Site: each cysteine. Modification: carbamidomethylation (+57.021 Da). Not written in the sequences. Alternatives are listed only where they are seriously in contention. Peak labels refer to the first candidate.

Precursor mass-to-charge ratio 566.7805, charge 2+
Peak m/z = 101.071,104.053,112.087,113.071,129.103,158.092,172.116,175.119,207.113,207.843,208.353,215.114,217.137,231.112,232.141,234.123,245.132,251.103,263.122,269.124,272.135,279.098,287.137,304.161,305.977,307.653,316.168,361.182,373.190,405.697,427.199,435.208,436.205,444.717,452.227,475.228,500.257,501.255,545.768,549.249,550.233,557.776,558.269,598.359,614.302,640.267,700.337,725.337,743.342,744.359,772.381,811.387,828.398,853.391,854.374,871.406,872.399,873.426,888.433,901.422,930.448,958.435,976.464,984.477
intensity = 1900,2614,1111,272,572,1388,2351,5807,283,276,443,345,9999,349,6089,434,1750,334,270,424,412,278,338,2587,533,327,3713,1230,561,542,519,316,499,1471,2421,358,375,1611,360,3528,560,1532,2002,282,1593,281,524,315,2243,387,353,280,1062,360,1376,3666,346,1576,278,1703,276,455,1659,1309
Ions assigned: y1 +R 175.119 | y2 +G 232.141 | y3 +E 361.182 | y5^2 +NR 316.168 | y7 +QE 888.433 | y7^2 444.717 | y8^2 +L 501.255 | b2 +ML 245.132 | b3 +Q 373.190 | b6 +ENR 772.381 | b7 +E 901.422 | b8 +G 958.435 | y1-NH3 158.092 | y2-NH3 215.114 | y4-NH3 500.257 | y5-NH3 614.302 | y5-NH3^2 307.653 | y6-NH3 743.342 | y7-NH3 871.406 | y7-NH3^2 436.205 | y8-NH3 984.477 | a2 217.137 | a7 873.426 | a8 930.448 | precursor-H2O^2 557.776 | precursor-NH3^2 558.269 | immonium Q 101.071 | immonium M 104.053 | immonium R-NH3 112.087
Proposed peptide: MLQENREGR
How sure: near certain
Modified residues: none
Elemental formula: C44H77N17O16S
Explained intensity: 69%
Bonds covered: 7 of 8
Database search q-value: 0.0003
From protein: PDZ and LIM domain protein 2 (PDLIM2, Q96JY6)
Observed mass: 1131.546 Da
Order not shown by the fragments: N5-R6

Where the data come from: Origin (species): Homo sapiens. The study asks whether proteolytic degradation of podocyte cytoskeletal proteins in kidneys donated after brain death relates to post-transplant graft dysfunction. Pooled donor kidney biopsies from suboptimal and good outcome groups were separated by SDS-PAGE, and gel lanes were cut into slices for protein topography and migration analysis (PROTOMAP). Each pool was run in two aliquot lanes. The digestion used trypsin. The spectra were recorded on Q Exactive HF.